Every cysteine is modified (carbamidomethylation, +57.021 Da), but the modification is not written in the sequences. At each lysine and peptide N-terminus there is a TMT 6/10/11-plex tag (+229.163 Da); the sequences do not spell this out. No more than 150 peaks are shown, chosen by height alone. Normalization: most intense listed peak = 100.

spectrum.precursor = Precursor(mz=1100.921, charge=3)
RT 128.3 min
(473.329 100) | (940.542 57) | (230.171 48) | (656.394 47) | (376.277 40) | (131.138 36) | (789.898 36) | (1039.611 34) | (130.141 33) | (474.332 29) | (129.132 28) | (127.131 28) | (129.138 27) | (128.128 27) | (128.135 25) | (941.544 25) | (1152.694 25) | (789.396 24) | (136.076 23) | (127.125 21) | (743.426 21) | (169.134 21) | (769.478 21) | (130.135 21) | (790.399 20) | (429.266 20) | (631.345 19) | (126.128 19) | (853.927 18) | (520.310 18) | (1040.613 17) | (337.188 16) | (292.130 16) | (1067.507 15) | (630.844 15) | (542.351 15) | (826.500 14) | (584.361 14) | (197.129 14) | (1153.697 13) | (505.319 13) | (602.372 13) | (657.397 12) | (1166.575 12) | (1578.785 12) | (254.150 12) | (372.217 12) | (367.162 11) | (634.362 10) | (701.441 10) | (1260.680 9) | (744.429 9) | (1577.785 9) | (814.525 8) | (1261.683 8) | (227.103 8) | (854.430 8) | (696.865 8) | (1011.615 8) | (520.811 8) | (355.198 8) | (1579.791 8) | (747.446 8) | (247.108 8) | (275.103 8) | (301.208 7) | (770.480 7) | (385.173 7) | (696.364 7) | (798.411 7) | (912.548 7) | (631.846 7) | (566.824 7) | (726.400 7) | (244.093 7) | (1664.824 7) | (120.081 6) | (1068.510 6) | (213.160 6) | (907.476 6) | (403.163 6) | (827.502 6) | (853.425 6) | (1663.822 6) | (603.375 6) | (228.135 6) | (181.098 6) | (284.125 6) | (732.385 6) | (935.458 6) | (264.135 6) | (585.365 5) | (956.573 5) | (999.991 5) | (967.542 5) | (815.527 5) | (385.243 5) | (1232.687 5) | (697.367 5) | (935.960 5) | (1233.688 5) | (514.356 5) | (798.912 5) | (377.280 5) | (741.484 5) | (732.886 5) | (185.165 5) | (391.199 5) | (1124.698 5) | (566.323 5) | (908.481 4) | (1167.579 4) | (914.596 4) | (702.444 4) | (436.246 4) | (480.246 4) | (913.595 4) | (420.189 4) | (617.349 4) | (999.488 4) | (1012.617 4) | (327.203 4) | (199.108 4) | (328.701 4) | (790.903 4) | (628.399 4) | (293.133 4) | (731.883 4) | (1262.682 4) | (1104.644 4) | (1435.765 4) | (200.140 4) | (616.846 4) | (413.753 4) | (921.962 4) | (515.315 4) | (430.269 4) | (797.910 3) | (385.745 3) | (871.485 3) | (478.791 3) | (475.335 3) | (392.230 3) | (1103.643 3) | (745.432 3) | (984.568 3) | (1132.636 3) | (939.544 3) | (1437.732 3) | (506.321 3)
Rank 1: ERLDQLFEMADQYQYQVVLVEPK picked at isotope +1, 0.75 or ERLDQLFEMADQ(deam)YQYQVVLVEPK, 0.05 or none of these, 0.20
From protein: 2',3'-cyclic-nucleotide 3'-phosphodiesterase (Cnp, P16330); Position in protein: 128-150; Organism: Mus musculus; Measured neutral mass: 3299.741 Da (M+1 peak)
Fragment assignments for the first candidate: [(120.081, "imm(F)"), (126.128, "reporter ion"), (127.125, "reporter ion"), (127.131, "reporter ion"), (128.128, "reporter ion"), (128.135, "reporter ion"), (129.132, "reporter ion"), (129.138, "reporter ion"), (130.135, "reporter ion"), (130.141, "reporter ion"), (131.138, "reporter ion"), (136.076, "imm(Y)"), (230.171, "cleaved tag"), (327.203, "int. QVV"), (372.217, "b4++"), (376.277, "y1"), (377.280, "y1 M+1"), (391.199, "int. YQV"), (420.189, "int. QYQ"), (436.246, "b5++"), (473.329, "y2"), (474.332, "y2 M+1"), (475.335, "y2 M+2"), (515.315, "b2"), (566.323, "b7++"), (566.824, "b7++ M+1"), (584.361, "y3-H2O"), (585.365, "y3-H2O M+1"), (602.372, "y3"), (603.375, "y3 M+1"), (628.399, "b3"), (630.844, "b8++"), (631.345, "b8++ M+1"), (631.846, "b8++ M+2"), (696.364, "b9++"), (696.865, "b9++ M+1"), (697.367, "b9++ M+2"), (701.441, "y4"), (702.444, "y4 M+1"), (726.400, "b4-NH3"), (731.883, "b10++"), (732.385, "b10++ M+1"), (732.886, "b10++ M+2"), (743.426, "b4"), (744.429, "b4 M+1"), (745.432, "b4 M+2"), (789.396, "b11++"), (789.898, "b11++ M+1"), (790.399, "b11++ M+2"), (790.903, "b11++ M+3"), (814.525, "y5"), (815.527, "y5 M+1"), (853.425, "b12++"), (853.927, "b12++ M+1"), (854.430, "b12++ M+2"), (871.485, "b5"), (913.595, "y6"), (914.596, "y6 M+1"), (956.573, "a6"), (967.542, "b6-NH3"), (984.568, "b6"), (1232.687, "a8"), (1233.688, "a8 M+1"), (1260.680, "b8"), (1261.683, "b8 M+1"), (1262.682, "b8 M+2"), (1577.785, "b11"), (1578.785, "b11 M+1"), (1579.791, "b11 M+2")]

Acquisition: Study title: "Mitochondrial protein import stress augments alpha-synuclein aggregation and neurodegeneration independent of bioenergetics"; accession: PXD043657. Source species: Mus musculus. Sample conditions: material: spinal cord, Triton X-100 insoluble fraction; extract: 0.5% Triton X-100 insoluble fraction. The peptides result from digestion with trypsin. Instrument used: Orbitrap Fusion Lumos.